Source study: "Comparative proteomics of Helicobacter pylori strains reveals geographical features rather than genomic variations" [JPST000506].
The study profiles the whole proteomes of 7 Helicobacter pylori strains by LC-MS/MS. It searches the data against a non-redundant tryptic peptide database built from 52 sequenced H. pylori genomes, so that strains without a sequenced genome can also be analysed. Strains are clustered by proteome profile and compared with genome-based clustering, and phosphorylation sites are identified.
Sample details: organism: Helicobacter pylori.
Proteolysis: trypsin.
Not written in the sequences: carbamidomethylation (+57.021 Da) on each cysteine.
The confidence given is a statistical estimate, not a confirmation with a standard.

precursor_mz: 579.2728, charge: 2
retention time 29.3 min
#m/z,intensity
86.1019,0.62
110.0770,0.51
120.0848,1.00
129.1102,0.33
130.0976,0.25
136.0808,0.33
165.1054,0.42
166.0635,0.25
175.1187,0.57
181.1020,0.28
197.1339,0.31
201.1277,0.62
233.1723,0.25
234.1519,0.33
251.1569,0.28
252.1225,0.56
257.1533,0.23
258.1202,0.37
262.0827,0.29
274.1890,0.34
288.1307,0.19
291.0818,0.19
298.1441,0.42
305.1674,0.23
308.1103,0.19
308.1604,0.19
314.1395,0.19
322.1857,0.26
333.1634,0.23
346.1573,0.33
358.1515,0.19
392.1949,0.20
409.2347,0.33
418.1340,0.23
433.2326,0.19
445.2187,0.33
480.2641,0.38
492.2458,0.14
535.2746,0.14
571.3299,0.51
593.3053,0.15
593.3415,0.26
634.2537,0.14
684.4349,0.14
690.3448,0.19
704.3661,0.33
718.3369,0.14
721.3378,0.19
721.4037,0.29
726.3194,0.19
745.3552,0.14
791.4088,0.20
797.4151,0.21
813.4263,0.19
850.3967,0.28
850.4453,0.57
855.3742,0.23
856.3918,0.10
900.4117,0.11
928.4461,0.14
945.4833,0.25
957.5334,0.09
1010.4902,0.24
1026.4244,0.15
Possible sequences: {"FCEQLASFR": "99%"}
Molecular formula: C51H76N14O15S
Calculated monoisotopic mass: 1156.5335 Da
Error: -2.1 ppm
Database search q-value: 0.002
Precursor neutral mass: 1156.531 Da
Stretches of unproven order: none
Fragment annotation: 175.1187 [y1] | 322.1857 [y2] | 409.2347 [y3] | 480.2641 [y4] | 593.3415 [y5] | 721.4037 [y6] | 850.4453 [y7] | 1010.4902 [y8] | 308.1103 [b2] | 305.1674 [y2-NH3] | 392.1949 [y3-NH3] | 704.3661 [y6-NH3] | 120.0848 [a1]